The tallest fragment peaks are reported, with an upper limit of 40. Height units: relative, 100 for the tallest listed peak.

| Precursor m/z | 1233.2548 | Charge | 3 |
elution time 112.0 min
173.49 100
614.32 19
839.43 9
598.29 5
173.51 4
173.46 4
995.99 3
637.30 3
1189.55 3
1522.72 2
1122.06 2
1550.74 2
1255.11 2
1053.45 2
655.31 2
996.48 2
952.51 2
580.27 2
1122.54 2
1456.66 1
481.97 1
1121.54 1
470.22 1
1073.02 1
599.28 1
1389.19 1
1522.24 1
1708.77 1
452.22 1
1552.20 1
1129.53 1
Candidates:
1) TGDAGPVGPP(+15.99)GP(+15.99)PGP(+15.99)PGPPGPPSGGFDFSFLPQP(+15.99)PQEK, probability 5%
2) TGDAGPVGPPGP(+15.99)P(+15.99)GP(+15.99)PGPPGPPSGGFDFSFLPQP(+15.99)PQEK, probability 5%
3) TGDAGPVGP(+15.99)P(+15.99)GPPGP(+15.99)PGPPGPPSGGFDFSFLPQP(+15.99)PQEK, probability 5%
4) TGDAGPVGP(+15.99)PGPP(+15.99)GP(+15.99)PGPPGPPSGGFDFSFLPQP(+15.99)PQEK, probability 5%
These differ only in where the modification sits.
Measured neutral mass: 3696.743 Da
Assigned peaks for the leading candidate:
173.49 100 none
614.32 19 y5
839.43 9 y7
598.29 5 b7
173.51 4 none
173.46 4 none
995.99 3 y18++
637.30 3 b8-H2O
1189.55 3 b14
1522.72 2 none
1122.06 2 none
1550.74 2 y31++
1255.11 2 y24++
1053.45 2 none
655.31 2 b8
996.48 2 none
952.51 2 y8
580.27 2 b7-H2O
1122.54 2 none
1456.66 1 b17
481.97 1 none
1121.54 1 y21++
470.22 1 none
1073.02 1 y20++
599.28 1 none
1389.19 1 none
1522.24 1 y30++
1708.77 1 none
452.22 1 none
1552.20 1 none
1129.53 1 none

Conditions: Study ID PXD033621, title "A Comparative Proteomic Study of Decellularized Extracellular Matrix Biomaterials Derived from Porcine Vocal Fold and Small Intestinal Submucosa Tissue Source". The analysed material came from Sus scrofa. The study compares the proteomes of decellularized extracellular matrix (dECM) biomaterials from two porcine tissue sources. Native vocal fold tissue, vocal fold dECM, and a commercial small intestinal submucosa dECM were each analysed in six runs. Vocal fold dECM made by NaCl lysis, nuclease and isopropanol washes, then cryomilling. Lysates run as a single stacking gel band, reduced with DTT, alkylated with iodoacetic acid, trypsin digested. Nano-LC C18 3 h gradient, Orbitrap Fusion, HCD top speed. Conditions of this sample: material: vocal fold; treatment: native (not decellularized). The protease here was trypsin. Spectra from Orbitrap Fusion.